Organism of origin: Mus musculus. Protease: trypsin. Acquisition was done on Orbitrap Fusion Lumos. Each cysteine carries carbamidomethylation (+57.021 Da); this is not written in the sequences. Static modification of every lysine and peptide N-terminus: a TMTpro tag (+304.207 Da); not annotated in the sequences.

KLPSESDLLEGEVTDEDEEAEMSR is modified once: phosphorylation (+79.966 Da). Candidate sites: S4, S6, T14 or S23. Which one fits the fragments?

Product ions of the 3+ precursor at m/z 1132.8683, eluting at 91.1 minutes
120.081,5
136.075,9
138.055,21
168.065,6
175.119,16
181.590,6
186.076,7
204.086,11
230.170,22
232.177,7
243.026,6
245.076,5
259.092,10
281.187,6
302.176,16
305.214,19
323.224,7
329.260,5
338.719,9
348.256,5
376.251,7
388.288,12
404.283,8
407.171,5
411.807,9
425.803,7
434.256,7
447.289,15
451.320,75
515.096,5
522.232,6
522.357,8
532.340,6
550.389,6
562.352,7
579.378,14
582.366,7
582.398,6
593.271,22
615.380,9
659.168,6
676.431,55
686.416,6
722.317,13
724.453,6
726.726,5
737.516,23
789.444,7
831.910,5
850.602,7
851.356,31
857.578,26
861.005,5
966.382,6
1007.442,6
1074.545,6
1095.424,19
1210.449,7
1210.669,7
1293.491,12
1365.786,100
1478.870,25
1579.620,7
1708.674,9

Ion evidence (b10++ at 861.005, b7+ at 1365.786 and b8+ at 1478.870) fits T14, not S6. The fragment evidence, y5+ at 593.271, y7+ at 851.356 and y9+ at 1095.424, agrees with T14 but not with S23. Supporting ion data: b5++ at 582.366, b7+ at 1365.786 and b8+ at 1478.870. Fit: T14, not S4. T14 is the modified position, so the peptide reads KLPSESDLLEGEVT(+79.97)DEDEEAEMSR.

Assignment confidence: very strong
Peak annotations: 175.119 y1+, 305.214 tag ion, 425.803 b2++, 522.232 y4+, 582.366 b5++, 593.271 y5+, 722.317 y6+, 737.516 b1+, 850.602 b2+, 851.356 y7+, 861.005 b10++, 966.382 y8+, 1095.424 y9+, 1210.449 y10+, 1293.491 y11-H3PO4+, 1365.786 b7+, 1478.870 b8+